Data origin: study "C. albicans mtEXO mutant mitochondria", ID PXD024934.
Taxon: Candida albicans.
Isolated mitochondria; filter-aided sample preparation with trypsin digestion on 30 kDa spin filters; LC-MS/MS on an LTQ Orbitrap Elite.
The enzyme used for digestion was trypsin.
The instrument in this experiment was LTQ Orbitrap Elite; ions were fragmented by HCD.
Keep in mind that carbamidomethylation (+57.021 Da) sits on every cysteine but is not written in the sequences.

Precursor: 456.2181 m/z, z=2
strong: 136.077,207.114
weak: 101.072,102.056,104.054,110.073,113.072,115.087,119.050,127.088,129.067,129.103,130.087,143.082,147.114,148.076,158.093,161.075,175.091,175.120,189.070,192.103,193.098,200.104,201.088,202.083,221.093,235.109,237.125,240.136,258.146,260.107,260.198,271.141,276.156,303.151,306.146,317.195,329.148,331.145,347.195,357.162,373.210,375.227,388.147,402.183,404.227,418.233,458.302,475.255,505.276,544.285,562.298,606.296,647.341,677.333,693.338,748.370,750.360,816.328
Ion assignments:
147.114  y1+
276.156  y2+
347.195  y3+
418.233  y4+
475.255  y5+
606.296  y6+
677.333  y7+
748.370  y8+
235.109  b2+
306.146  b3+
129.103  y1-H2O+
130.087  y1-NH3+
258.146  y2-H2O+
207.114  a2+
101.072  internal-GA-CO
115.087  internal-AA-CO
129.067  internal-GA
143.082  internal-AA
161.075  internal-MG-CO
189.070  internal-MG
200.104  internal-GAA
201.088  internal-AE
260.107  internal-AMG
329.148  internal-GAAE
331.145  internal-AAMG
102.056  imm E
104.054  imm M
136.077  imm Y
Putative peptide: YAAMGAAEK
Estimated probability: 90%
PTMs: none
Molecular formula: C39H62N10O13S
Monoisotopic mass: 910.4219 Da
Mass error: -0.2 ppm
Intensity explained: 65%
Source protein: Hxt5p (HXT5, A0A1D8PSH1)
Species: Candida albicans
Order taken from the database: none
Another precursor seems to contribute: YGMGTSAAR, charge 2, m/z 457.22; its peaks: y1+ 175.120, b2+ 221.093, y3+ 317.195, y4+ 404.227, y5+ 505.276, y6+ 562.298, y7+ 693.338, y8+ 750.360